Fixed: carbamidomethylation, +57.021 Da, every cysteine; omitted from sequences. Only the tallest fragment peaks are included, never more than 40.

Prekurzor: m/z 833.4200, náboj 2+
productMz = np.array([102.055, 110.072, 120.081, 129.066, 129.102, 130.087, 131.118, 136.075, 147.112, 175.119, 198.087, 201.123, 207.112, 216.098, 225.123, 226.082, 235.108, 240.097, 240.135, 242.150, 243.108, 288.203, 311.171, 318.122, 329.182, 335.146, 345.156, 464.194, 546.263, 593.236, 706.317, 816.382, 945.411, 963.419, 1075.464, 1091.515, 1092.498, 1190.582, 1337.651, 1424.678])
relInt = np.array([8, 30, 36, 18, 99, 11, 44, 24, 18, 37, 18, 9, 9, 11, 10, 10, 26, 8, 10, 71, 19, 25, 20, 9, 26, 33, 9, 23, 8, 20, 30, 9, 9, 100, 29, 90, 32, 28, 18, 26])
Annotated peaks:
imm(E)	102.055
imm(F)	120.081
y(1)	175.119
int. QS-H2O	198.087
int. SF-CO	207.112
int. QS	216.098
b(2)-NH3	225.123
int. SF	235.108
b(2)	242.150
b(3)-H2O	311.171
y(2)-NH3	318.122
b(3)	329.182
y(2)	335.146
y(3)	464.194
y(8)^2+	546.263
y(4)	593.236
y(5)	706.317
y(7)-H2O	945.411
y(7)	963.419
y(8)	1091.515
y(9)	1190.582
y(10)	1337.651
y(11)	1424.678
Proposed sequence: LQSFVKEQLEECR, almost certain, 99%
Formula: C71H116N20O24S; Monoisotopic mass: 1664.8192 Da; Matched intensity: 62%; Bonds covered: 10 of 12; Protein: Exocyst complex component 5 (EXOC5, O00471); Order not fixed by the main ion series: L1-Q2, E7-Q8

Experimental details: In terms of species, the sample is from Homo sapiens. Experimental condition: material: fibroblast cells; treatment: interleukin 1-beta; extract: nuclear protein fraction; method: data-dependent LC-MS/MS, Q Exactive, label-free. Cleaved with trypsin. Fragmentation was done with HCD.